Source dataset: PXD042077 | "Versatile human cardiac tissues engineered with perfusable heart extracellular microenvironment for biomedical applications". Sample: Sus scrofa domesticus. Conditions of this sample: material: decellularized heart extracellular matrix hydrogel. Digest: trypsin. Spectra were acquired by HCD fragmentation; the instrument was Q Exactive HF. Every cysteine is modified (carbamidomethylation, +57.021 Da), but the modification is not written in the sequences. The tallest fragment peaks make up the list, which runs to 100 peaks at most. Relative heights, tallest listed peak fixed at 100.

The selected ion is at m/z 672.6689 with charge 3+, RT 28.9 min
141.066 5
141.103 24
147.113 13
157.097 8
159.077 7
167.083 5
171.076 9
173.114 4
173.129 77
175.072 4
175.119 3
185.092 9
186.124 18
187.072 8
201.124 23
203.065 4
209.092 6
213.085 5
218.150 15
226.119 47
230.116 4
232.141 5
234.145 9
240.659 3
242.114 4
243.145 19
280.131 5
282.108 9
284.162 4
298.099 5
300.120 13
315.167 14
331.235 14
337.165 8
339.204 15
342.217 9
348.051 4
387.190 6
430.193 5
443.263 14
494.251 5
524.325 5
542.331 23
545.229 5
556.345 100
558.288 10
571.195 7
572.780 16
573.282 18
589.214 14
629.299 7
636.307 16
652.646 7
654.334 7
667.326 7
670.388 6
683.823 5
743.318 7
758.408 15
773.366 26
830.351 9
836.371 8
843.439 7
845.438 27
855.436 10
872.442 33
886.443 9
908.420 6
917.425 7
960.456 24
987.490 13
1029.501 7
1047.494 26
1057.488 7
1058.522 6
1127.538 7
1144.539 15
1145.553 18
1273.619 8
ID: SINKVGASDPSDSSDPQIAK, 99%
Modified residues: none
Theoretical neutral mass: 2014.9807 Da
Precursor error: +2.1 ppm
Explained intensity: 66%
Backbone bonds with an ion: 14 of 19
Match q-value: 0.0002
Stretches of unproven order: S1-I2, G6-A7, S8-D9, S14-D15, P16-Q17
Labelled peaks: 141.066 (int. AS-H2O), 147.113 (y1), 157.097 (int. VG), 159.077 (int. AS), 167.083 (int. PS-H2O), 173.129 (a2), 175.072 (int. SS), 185.092 (int. PS), 201.124 (b2), 203.065 (int. SD), 213.085 (int. DP), 218.150 (y2), 226.119 (int. PQ), 243.145 (int. NK), 282.108 (int. SDP-H2O), 300.120 (int. SDP), 315.167 (b3), 331.235 (y3), 339.204 (int. PQI), 342.217 (int. NKV), 443.263 (b4), 524.325 (b5-H2O), 542.331 (b5), 556.345 (y5), 572.780 (y11++), 573.282 (y11++ iso1), 589.214 (int. PSDSSD), 670.388 (b7), 758.408 (y7), 845.438 (y8), 872.442 (b9), 960.456 (y9), 1047.494 (y10), 1127.538 (y11-NH3), 1144.539 (y11), 1145.553 (y11 iso1)